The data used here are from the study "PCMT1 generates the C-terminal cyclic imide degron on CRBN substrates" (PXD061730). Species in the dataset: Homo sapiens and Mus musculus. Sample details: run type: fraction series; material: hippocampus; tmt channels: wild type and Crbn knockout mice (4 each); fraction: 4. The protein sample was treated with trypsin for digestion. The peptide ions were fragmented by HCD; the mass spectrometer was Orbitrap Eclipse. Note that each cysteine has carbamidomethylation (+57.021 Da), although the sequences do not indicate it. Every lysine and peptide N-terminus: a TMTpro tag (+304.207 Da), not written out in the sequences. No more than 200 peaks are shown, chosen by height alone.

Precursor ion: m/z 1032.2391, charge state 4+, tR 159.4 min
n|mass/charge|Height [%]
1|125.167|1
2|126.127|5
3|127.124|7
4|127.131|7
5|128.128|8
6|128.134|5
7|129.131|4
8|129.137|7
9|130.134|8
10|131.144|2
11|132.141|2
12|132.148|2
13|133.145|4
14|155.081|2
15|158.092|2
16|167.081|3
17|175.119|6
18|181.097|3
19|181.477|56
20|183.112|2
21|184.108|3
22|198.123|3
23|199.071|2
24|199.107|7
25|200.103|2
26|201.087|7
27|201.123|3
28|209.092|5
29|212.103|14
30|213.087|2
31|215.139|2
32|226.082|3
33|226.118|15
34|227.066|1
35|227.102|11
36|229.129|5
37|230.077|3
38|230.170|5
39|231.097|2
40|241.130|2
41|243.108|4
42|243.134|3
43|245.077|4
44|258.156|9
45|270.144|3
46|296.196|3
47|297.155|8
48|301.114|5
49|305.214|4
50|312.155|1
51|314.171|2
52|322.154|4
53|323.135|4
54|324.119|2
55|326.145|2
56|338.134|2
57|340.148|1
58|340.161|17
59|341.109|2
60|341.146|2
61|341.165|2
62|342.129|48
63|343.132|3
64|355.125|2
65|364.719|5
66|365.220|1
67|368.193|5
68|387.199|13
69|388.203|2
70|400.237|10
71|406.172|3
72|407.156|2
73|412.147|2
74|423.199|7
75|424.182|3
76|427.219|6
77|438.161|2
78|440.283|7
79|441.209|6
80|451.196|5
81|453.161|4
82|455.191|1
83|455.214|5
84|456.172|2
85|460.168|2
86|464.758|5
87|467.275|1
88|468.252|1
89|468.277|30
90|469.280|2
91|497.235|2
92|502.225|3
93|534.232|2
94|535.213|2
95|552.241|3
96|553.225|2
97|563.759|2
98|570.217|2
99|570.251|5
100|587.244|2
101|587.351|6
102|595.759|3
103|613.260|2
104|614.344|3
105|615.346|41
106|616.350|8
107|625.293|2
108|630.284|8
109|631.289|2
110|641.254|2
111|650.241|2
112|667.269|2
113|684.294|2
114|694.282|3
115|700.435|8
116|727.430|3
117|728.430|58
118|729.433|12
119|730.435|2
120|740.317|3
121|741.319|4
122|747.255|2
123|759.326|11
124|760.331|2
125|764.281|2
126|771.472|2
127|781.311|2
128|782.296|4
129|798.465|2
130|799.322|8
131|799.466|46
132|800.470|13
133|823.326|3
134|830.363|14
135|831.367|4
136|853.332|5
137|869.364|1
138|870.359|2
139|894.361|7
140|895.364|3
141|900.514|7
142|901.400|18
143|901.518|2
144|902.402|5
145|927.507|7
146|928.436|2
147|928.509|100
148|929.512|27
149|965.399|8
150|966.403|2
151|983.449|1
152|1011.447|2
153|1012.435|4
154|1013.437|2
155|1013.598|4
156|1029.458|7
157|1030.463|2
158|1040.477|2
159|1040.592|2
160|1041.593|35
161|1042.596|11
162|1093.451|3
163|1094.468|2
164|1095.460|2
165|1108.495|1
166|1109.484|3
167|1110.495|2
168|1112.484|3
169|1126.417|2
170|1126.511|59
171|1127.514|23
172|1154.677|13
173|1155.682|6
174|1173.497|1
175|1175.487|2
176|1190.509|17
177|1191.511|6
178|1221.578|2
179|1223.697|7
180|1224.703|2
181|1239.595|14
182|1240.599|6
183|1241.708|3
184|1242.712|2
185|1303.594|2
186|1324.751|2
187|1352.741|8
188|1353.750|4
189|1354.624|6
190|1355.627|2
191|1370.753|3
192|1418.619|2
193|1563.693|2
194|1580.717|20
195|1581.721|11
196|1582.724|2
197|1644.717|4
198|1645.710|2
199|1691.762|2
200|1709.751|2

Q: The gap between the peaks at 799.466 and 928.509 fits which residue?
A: With a residue mass of 129.043, glutamate (E) matches the gap of 129.043.

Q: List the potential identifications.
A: YFLAELLSEPNQTENDALEPEDLPQAAEQDEM[Oxidation]R (very high)

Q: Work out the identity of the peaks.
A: 126.13 reporter ion, 127.12 reporter ion, 127.13 reporter ion, 128.13 reporter ion, 128.13 reporter ion, 129.13 reporter ion, 129.14 reporter ion, 130.13 reporter ion, 131.14 reporter ion, 132.14 reporter ion, 132.15 reporter ion, 133.15 reporter ion, 158.09 y1-NH3, 175.12 y1, 183.11 internal-LS-H2O, 184.11 internal-PN-CO, 198.12 internal-PQ-CO, 199.11 internal-EP-CO, 200.10 internal-QA, 201.09 internal-AE, 201.12 internal-LS, 209.09 internal-EP-H2O, 212.10 internal-PN, 213.09 internal-TE-H2O, 215.14 internal-EL-CO, 226.12 internal-PQ, 227.07 internal-ED-H2O, 227.10 internal-EP, 230.08 internal-ND, 231.10 internal-TE, 243.11 internal-NQ, 243.13 internal-EL, 245.08 internal-ED, 258.16 y2-CH4SO, 297.16 internal-PQA, 301.11 internal-NDA, 305.21 tag ion, 314.17 internal-LAE, 322.15 y2, 323.14 internal-EPN-H2O, 324.12 internal-PED-H2O, 340.16 internal-PNQ, 341.15 internal-EPN, 341.17 internal-PNQ isotope, 342.13 internal-PED, 343.13 internal-PED isotope, 368.19 internal-PQAA, 387.20 y3-CH4SO, 388.20 y3-CH4SO isotope, 427.22 internal-LSEP, 440.28 a1, 441.21 internal-PNQT, 451.20 y3, 455.21 internal-PEDL, 460.17 internal-TEND, 468.28 b1, 469.28 b1 isotope, 497.24 internal-PQAAE, 502.23 y4-CH4SO, 563.76 y10-CH4SO 2+, 570.25 internal-PNQTE, 587.24 y10-NH3 2+, 587.35 a2, 595.76 y10 2+, 615.35 b2, 616.35 b2 isotope, 625.29 internal-PQAAEQ, 630.28 y5-CH4SO, 631.29 y5-CH4SO isotope, 684.29 internal-PNQTEN, 694.28 y5, 700.44 a3, 728.43 b3, 729.43 b3 isotope, 730.44 b3 2nd isotope, 759.33 y6-CH4SO, 760.33 y6-CH4SO isotope, 771.47 a4, 799.47 b4, 800.47 b4 isotope, 823.33 y6, 830.36 y7-CH4SO, 831.37 y7-CH4SO isotope, 894.36 y7, 895.36 y7 isotope, 900.51 a5, 901.40 y8-CH4SO, 901.52 a5 isotope, 902.40 y8-CH4SO isotope, 928.51 b5, 929.51 b5 isotope, 965.40 y8, 966.40 y8 isotope, 1013.60 a6, 1029.46 y9-CH4SO, 1030.46 y9-CH4SO isotope, 1041.59 b6, 1042.60 b6 isotope, 1093.45 y9, 1126.51 y10-CH4SO, 1127.51 y10-CH4SO isotope, 1154.68 b7, 1155.68 b7 isotope, 1190.51 y10, 1191.51 y10 isotope, 1223.70 b8-H2O, 1224.70 b8-H2O isotope, 1239.60 y11-CH4SO, 1240.60 y11-CH4SO isotope, 1241.71 b8, 1242.71 b8 isotope, 1303.59 y11, 1352.74 b9-H2O, 1353.75 b9-H2O isotope, 1354.62 y12-CH4SO, 1355.63 y12-CH4SO isotope, 1370.75 b9, 1418.62 y12, 1580.72 y14-CH4SO, 1581.72 y14-CH4SO isotope, 1582.72 y14-CH4SO 2nd isotope, 1644.72 y14, 1645.71 y14 isotope, 1709.75 y15-CH4SO

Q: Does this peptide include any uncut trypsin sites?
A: The peptide contains none.